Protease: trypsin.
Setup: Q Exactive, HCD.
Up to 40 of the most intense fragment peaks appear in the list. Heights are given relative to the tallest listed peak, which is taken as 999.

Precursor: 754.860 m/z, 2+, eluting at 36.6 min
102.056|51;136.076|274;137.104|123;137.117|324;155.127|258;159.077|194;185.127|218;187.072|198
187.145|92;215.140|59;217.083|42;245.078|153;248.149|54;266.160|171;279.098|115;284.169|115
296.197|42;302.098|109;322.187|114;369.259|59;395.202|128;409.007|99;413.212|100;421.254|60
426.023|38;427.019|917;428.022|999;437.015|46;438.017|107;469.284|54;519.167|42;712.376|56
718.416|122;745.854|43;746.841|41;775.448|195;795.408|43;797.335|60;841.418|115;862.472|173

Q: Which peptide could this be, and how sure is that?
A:
1. DADETK[Label:13C(6)15N(2)]EWIEEK[Label:13C(6)15N(2)], 99%

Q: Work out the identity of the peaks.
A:
| m/z | ion |
|---|---|
| 102.056 | immonium E |
| 137.117 | y_1-H2O |
| 155.127 | y_1 |
| 159.077 | a_2 |
| 187.072 | b_2 |
| 266.160 | y_2-H2O |
| 284.169 | y_2 |
| 302.098 | b_3 |
| 395.202 | y_3-H2O |
| 413.212 | y_3 |
| 712.376 | y_5 |
| 745.854 | parent-H2O^2 |
| 797.335 | b_7 |
| 841.418 | y_6 |

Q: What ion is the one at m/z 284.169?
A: The ion y_2 accounts for m/z 284.169: the last 2 residues (EK), charge 1+.

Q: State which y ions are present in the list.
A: y1, y2, y3, y5 and y6.

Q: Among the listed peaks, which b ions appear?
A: b2, b3 and b7.

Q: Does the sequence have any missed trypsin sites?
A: Missed sites: 0.